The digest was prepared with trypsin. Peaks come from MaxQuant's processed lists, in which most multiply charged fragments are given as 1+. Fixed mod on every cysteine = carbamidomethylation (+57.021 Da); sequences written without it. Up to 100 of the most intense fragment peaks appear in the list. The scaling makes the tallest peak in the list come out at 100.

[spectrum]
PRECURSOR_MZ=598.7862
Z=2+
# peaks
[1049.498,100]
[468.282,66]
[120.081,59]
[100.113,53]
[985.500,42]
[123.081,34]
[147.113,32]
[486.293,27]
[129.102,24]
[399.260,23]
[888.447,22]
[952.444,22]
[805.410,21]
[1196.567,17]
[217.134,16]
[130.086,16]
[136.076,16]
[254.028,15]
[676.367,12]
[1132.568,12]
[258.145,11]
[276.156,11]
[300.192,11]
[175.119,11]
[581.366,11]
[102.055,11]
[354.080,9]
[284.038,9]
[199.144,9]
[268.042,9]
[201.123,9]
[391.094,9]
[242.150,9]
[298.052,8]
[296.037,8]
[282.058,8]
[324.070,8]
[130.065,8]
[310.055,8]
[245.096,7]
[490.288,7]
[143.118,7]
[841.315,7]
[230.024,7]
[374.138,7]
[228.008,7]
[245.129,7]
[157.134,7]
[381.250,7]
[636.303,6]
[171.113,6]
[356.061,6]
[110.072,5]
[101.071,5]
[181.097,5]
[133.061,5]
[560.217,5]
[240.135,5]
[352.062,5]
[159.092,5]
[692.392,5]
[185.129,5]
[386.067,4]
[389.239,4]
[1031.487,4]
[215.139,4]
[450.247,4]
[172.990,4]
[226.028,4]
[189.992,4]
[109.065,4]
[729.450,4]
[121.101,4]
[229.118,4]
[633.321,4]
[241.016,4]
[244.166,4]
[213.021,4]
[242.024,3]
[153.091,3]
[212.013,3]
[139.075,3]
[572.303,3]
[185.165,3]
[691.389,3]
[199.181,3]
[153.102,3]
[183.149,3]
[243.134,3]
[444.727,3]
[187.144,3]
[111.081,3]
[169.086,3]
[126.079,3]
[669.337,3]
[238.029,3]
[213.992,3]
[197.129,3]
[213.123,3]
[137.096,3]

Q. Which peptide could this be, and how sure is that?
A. FPM(+15.99)EWTLEK 99%

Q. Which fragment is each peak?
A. 102.055 (immonium E) | 120.081 (immonium F) | 129.102 (y1-H2O) | 130.086 (y1-NH3) | 147.113 (y1) | 159.092 (immonium W) | 217.134 (a2) | 245.129 (b2) | 258.145 (y2-H2O) | 276.156 (y2) | 374.138 (internal-PM(+15.99)E) | 389.239 (y3) | 490.288 (y4) | 560.217 (internal-PM(+15.99)EW) | 676.367 (y5) | 805.410 (y6) | 888.447 (y7-CH4SO) | 952.444 (y7) | 985.500 (y8-CH4SO) | 1031.487 (y8-H2O) | 1049.498 (y8) | 1196.567 (precursor)

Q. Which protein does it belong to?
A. Glucosamine inositolphosphorylceramide transferase 1 (LOC104235131, A0A1U7X8D1, Nicotiana sylvestris), residues 216 to 224 (shared; other genes: 2).

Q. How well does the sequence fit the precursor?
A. Referenced to the computed m/z of 598.7864, the error is -0.4 ppm.